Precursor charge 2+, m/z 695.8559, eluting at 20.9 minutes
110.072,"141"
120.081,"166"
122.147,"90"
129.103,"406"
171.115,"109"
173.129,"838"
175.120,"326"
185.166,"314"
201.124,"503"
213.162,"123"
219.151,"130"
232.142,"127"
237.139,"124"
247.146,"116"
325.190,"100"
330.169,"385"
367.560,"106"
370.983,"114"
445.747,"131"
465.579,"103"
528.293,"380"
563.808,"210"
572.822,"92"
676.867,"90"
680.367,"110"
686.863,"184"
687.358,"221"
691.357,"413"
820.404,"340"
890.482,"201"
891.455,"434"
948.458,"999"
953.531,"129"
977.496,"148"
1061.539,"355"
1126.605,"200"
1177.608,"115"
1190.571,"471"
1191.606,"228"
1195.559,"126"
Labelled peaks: {"175.12": "y1 +R", "232.14": "y2 +G", "528.29": "y6", "691.36": "y7 +Y", "820.40": "y8 +E", "948.46": "y10 +GA", "1061.54": "y11 +L", "1190.57": "y12 +E", "201.12": "b2 +TV", "330.17": "b3 +E", "173.13": "a2", "171.12": "internal LG"}
Best match: TVELGAEYGPAAGR
Estimated confidence: confident
Modified residues: none; Calculated monoisotopic mass: 1389.6888 Da; Share of listed intensity explained: 53%; Bond coverage: 8 of 13; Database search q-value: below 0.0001; Protein match: BPL/LPL catalytic domain-containing protein (C3Y92_12895, A0A4P6HS25); Measured neutral mass: 1389.697 Da; Residues the ladder does not order: T1-V2, G5-A6, G9-A12

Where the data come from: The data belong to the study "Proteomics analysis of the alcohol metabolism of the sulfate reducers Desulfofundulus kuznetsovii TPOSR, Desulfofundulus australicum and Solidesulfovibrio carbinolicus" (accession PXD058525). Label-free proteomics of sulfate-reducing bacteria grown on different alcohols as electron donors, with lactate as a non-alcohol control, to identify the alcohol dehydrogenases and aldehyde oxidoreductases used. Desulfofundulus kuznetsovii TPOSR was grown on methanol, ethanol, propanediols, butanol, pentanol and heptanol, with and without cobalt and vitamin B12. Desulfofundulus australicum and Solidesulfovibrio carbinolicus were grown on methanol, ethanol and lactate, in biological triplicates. Sample details: material: cells; genotype: wild type; treatment: electron donor: ethanol; dose: 20 mM; medium: sulfate basal medium with cobalt and vitamin B12; time: mid-exponential phase. The protein sample was treated with trypsin for digestion. Instrument = Orbitrap Exploris 480; fragmentation = HCD.